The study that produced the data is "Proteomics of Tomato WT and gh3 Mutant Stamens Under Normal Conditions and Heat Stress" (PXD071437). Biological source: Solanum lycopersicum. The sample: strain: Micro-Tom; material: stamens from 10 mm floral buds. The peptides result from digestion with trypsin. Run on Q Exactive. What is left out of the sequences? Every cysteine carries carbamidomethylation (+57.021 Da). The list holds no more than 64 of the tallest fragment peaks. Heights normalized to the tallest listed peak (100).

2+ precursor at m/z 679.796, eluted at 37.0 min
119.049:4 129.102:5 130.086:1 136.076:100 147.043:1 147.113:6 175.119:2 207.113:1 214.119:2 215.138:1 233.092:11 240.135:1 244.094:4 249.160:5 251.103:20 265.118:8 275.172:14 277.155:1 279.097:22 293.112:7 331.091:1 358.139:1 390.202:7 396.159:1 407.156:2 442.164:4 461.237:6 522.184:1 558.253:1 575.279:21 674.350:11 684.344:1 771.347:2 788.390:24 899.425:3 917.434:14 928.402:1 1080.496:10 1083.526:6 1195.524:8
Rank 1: YDYENVNADGAK [0.99]
PTMs: none; Cleavages seen: 10 of 11; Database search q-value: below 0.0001; Precursor neutral mass: 1357.577 Da; Order taken from the database: G10-A11
Peak annotations: 147.113: y1 | 275.172: y3 | 390.202: y4 | 461.237: y5 | 575.279: y6 | 674.350: y7 | 788.390: y8 | 917.434: y9 | 1080.496: y10 | 1195.524: y11 | 279.097: b2 | 442.164: b3 | 129.102: y1-H2O | 130.086: y1-NH3 | 558.253: y6-NH3 | 899.425: y9-H2O | 251.103: a2 | 214.119: internal-NV | 244.094: internal-EN | 265.118: internal-YE-CO | 293.112: internal-YE | 358.139: internal-NADG | 407.156: internal-YEN | 522.184: internal-DYEN | 136.076: Y immonium